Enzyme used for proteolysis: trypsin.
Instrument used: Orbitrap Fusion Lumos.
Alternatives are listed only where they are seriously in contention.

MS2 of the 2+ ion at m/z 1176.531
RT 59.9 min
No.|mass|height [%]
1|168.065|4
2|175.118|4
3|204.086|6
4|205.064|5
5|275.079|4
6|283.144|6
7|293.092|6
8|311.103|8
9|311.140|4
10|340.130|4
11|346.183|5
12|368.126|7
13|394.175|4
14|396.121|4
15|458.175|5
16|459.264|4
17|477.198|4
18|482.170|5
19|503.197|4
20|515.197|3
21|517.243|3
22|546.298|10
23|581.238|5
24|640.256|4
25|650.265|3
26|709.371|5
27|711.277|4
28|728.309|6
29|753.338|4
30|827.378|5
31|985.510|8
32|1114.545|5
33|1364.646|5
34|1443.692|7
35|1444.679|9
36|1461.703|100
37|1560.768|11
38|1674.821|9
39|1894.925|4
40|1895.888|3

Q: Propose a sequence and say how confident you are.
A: FYM[Oxidation]GYNVPSYEYLYNLGDK - 0.99

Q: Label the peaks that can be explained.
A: y5 at 546.298; y8 at 985.510; y9 at 1114.545; y11 at 1364.646; y12 at 1461.703; y13 at 1560.768; y14 at 1674.821; y16 at 1894.925; b2 at 311.140; b3 at 458.175; b4 at 515.197; y12-H2O at 1443.692; y12-NH3 at 1444.679; b6-CH4SO at 728.309; b7-CH4SO at 827.378; a2 at 283.144; internal-M[Oxidation]G at 205.064; internal-PSYE at 477.198; internal-M[Oxidation]GYN at 482.170

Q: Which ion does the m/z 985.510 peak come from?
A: m/z 985.510 is due to y8, that is, the last 8 residues (YLYNLGDK), charge 1+.

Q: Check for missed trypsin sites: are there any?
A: It has none.